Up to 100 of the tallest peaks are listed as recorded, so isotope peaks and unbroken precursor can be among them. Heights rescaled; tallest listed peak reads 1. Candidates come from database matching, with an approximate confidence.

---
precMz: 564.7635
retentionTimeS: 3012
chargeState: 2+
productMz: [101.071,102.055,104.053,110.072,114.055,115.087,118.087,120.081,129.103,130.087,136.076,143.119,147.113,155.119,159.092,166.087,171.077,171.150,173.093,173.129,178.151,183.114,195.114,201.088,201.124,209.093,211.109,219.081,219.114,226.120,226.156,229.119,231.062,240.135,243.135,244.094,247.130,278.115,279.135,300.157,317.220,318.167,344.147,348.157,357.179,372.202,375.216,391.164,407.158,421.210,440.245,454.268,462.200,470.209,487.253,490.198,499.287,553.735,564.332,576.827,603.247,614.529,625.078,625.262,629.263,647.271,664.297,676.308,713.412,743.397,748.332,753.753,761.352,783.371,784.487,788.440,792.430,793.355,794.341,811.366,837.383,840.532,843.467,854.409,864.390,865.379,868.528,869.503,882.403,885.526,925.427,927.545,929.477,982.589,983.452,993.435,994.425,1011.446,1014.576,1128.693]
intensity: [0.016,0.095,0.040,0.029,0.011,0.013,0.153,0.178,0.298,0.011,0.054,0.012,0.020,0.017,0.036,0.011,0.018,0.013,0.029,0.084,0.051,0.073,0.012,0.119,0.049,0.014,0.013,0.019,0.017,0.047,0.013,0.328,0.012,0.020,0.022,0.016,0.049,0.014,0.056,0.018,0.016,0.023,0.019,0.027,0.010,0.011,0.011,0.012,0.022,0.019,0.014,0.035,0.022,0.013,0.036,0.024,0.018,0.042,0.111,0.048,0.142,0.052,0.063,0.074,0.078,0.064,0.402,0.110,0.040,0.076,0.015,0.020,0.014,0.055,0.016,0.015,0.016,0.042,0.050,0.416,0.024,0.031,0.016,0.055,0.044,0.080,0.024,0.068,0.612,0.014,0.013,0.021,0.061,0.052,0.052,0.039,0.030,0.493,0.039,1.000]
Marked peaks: 118.087 [y1] | 247.130 [y2] | 318.167 [y3] | 421.210 [b3] | 664.297 [b5] | 811.366 [b6] | 882.403 [b7] | 1011.446 [b8] | 229.119 [y2-H2O] | 300.157 [y3-H2O] | 240.135 [b2-H2O] | 647.271 [b5-NH3] | 793.355 [b6-H2O] | 794.341 [b6-NH3] | 864.390 [b7-H2O] | 865.379 [b7-NH3] | 993.435 [b8-H2O] | 994.425 [b8-NH3] | 783.371 [a6] | 854.409 [a7] | 983.452 [a8] | 173.093 [internal-AE-CO] | 201.088 [internal-AE] | 219.114 [internal-FA] | 244.094 [internal-NE] | 278.115 [internal-YN] | 348.157 [internal-EFA] | 391.164 [internal-NEF] | 407.158 [internal-EYN] | 462.200 [internal-NEFA] | 102.055 [imm(E)] | 120.081 [imm(F)] | 136.076 [imm(Y)]
Candidate: KEYNEFAEV [almost certain]
PTMs: none
Chemical formula: C51H73N11O18
Error: -0.9 ppm
Matched intensity: 51%
Backbone bonds with an ion: 5 of 8
Protein match: Importin-7 (IPO7, O95373)
Position in protein: 283-291
Neutral mass: 1127.512 Da

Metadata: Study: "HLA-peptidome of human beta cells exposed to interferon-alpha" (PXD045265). Species: Homo sapiens. Sample conditions: strain: ECN90 beta-cell line; material: pancreatic beta cells; treatment: interferon-alpha; fraction: even HPLC fractions pool. Peptides analyzed as is, no protease digest. The spectra were recorded on Q Exactive HF.